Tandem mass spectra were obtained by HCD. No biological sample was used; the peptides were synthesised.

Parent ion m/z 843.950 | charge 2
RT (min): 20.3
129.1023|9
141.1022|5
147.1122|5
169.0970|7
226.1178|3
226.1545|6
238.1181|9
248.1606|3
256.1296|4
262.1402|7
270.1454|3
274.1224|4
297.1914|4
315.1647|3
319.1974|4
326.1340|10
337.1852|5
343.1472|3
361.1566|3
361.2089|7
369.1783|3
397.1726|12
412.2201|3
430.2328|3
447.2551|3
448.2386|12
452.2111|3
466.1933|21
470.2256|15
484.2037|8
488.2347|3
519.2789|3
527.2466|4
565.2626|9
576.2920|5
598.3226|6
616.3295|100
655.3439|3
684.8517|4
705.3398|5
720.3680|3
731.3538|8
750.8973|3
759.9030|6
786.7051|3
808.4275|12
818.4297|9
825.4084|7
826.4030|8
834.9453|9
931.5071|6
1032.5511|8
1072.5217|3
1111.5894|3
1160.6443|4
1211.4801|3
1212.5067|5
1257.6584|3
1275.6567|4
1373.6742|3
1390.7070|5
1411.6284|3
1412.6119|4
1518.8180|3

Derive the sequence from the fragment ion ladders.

Charge 2+ and m/z 843.950 put the neutral mass of the precursor at 1685.885 Da.

y ions, from the C-terminus, starting at water plus a proton (19.018):
y1 147.1122: +128.0944 = K
y2 248.1606: +101.0484 = T
y3 319.1974: +71.0368 = A
y4 447.2551: +128.0577 = Q
y5 576.2920: +129.0369 = E
y6 705.3398: +129.0478 = E
y7 818.4297: +113.0899 = L/I
y8 931.5071: +113.0774 = L/I
y9 1032.5511: +101.0440 = T
y10 1160.6443: +128.0932 = K
y11 1275.6567: +115.0124 = D
From the last y ion up to MH+: 411.24 = a gap that this step does not resolve

Series: b; read from: N-terminus; start: a proton (1.007):
b2 169.0970: +168.0897 = a gap (could be A + P, in either order)
b3 297.1914: +128.0944 = K
b4 412.2201: +115.0287 = D
b5 527.2466: +115.0265 = D
b6 655.3439: +128.0973 = K
b? 1111.5894: +456.2455 = a gap that this step does not resolve

These singly charged ions give only part of the sequence: [168.0897 Da]KDDKTLLEEQATK. L is written for L/I.

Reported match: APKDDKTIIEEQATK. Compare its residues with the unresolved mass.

168.0897 Da is AP, whose residues add up to 168.090.
Calculated mass 1685.884 Da; observed 1685.885 Da.

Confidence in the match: very high, 99%
Peaks accounted for: 129.10 y1-H2O; 141.10 a2; 147.11 y1; 169.10 b2; 248.16 y2; 297.19 b3; 319.20 y3; 412.22 b4; 430.23 y4-NH3; 447.26 y4; 527.25 b5; 576.29 y5; 655.34 b6; 684.85 b12^2; 705.34 y6; 720.37 b13^2; 750.90 y13-H2O^2; 759.90 y13^2; 808.43 y14^2; 818.43 y7; 834.95 parent-H2O^2; 931.51 y8; 1032.55 y9; 1111.59 b10; 1160.64 y10; 1257.66 y11-H2O; 1275.66 y11; 1373.67 y12-NH3; 1390.71 y12; 1518.82 y13